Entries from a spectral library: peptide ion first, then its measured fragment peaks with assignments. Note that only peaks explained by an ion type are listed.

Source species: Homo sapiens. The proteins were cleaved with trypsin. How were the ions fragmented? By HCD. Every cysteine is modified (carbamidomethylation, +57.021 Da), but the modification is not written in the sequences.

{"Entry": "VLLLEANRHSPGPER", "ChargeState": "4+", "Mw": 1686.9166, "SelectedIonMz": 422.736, "mz_array": [175.119, 110.072, 625.305, 681.845, 185.165, 555.285, 560.787, 102.056, 616.297, 458.236, 213.160, 158.093, 642.323, 673.341, 779.377, 278.148], "intensity_array": [999, 907, 811, 794, 655, 575, 495, 294, 231, 225, 222, 219, 127, 113, 110, 102], "assignment": ["y(1)", "immonium H", "y(11)²⁺", "y(12)²⁺", "a(2)", "y(5)", "y(10)²⁺", "immonium E", "y(11)-H2O²⁺", "y(4)", "b(2)", "y(1)-NH3", "y(6)", "y(12)-NH3²⁺", "y(7)", "y(5)²⁺"]}
Reliability: very strong